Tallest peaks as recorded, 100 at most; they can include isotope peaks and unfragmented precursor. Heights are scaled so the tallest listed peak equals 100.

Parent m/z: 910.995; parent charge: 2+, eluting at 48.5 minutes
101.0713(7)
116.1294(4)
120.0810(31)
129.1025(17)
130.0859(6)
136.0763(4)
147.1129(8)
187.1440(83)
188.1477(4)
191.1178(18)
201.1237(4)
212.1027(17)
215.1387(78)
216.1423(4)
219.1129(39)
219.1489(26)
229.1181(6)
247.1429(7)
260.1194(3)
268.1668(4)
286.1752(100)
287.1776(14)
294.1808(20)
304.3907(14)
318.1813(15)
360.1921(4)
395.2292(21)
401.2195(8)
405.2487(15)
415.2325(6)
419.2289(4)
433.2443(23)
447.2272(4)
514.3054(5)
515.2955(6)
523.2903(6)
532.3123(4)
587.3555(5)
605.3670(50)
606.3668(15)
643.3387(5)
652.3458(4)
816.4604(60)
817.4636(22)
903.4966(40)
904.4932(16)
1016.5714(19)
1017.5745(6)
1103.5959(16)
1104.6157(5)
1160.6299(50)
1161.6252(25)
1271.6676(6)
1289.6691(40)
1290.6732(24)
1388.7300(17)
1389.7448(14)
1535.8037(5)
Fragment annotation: 286.18 (b3), 187.14 (a2), 215.14 (b2), 816.46 (y7), 605.37 (y5), 1160.63 (y11), 1289.67 (y12), 903.50 (y8), 219.11 (internal AF), 120.08 (imm F), 219.15 (internal FV-CO), 1161.63 (y11+i), 1290.67 (y12+i), 433.24 (b4), 817.46 (y7+i), 395.23 (y3), 294.18 (y2), 1016.57 (y9), 191.12 (internal AF-CO), 1388.73 (y13), 212.10 (internal PN), 129.10 (y1-H2O), 904.49 (y8+i), 1103.60 (y10), 405.25 (a4), 318.18 (internal AFV), 606.37 (y5+i), 1389.74 (y13+i), 287.18 (b3+i), 147.11 (y1), 247.14 (internal FV), 1271.67 (y12-H2O), 130.09 (y1-NH3), 415.23 (b4-H2O), 1017.57 (y9+i), 523.29 (internal PNPIT), 229.12 (internal VE), 1535.80 (y14), 587.36 (y5-H2O), 514.31 (b5-H2O), 643.34 (b6-H2O), 268.17 (b3-H2O), 216.14 (b2+i), 201.12 (internal SL), 532.31 (b5), 188.15 (a2+i)
Call: TIAFVEGSLSPNPITFK
Conf.: weak
Could also be: TIAFVEGSLSPNPLTFK - weak
Mass alone cannot separate the I and L versions.

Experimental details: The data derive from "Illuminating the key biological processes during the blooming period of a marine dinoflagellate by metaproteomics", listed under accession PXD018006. Sample origin: Prorocentrum donghaiense. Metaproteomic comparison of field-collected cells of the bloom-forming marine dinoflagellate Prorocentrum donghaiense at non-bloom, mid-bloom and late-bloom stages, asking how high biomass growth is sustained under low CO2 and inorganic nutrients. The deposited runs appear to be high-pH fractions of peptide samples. Sample conditions: material: cells (field phytoplankton); setting: coastal sea, dinoflagellate bloom area; extract: tryptic peptides, high-pH reversed-phase fraction. Proteins were cut into peptides with trypsin. Instrument and fragmentation method: Q Exactive HF, HCD.